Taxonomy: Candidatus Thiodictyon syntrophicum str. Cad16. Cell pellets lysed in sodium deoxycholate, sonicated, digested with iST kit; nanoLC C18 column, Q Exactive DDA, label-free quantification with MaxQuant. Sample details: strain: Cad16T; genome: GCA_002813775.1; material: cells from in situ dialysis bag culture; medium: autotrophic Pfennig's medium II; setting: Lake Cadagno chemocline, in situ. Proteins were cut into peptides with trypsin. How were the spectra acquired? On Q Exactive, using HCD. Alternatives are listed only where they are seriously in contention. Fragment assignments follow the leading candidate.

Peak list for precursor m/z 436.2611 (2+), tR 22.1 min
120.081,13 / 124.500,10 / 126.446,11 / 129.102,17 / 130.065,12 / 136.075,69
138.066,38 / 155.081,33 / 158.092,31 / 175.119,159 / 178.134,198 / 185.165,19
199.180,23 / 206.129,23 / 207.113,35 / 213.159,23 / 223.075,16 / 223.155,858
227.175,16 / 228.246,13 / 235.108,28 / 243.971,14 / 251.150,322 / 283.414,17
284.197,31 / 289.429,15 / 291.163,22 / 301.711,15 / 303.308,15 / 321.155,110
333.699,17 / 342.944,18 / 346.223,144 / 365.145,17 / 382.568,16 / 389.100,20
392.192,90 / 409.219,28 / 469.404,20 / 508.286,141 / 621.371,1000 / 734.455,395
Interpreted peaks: 175.119 -> y(1), 409.219 -> y(3), 508.286 -> y(4), 621.371 -> y(5), 734.455 -> y(6), 251.150 -> b(2), 158.092 -> y(1)-NH3, 321.155 -> y(2)-NH3, 392.192 -> y(3)-NH3, 346.223 -> b(3)-H2O, 223.155 -> a(2), 185.165 -> internal LV-CO, 199.180 -> internal IL-CO, 207.113 -> internal AY-CO, 213.159 -> internal LV, 227.175 -> internal IL, 235.108 -> internal AY, 284.197 -> internal LVA, 136.075 -> Y immonium
Candidate: HILVAYR (prob. 99%)
Modified residues: none
Elemental formula: C41H66N12O9
Calculated mass: 870.5076 Da
Precursor mass error: +0.1 ppm
Matched intensity: 86%
Backbone bonds with an ion: 5 of 6
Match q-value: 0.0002
Species: Candidatus Thiodictyon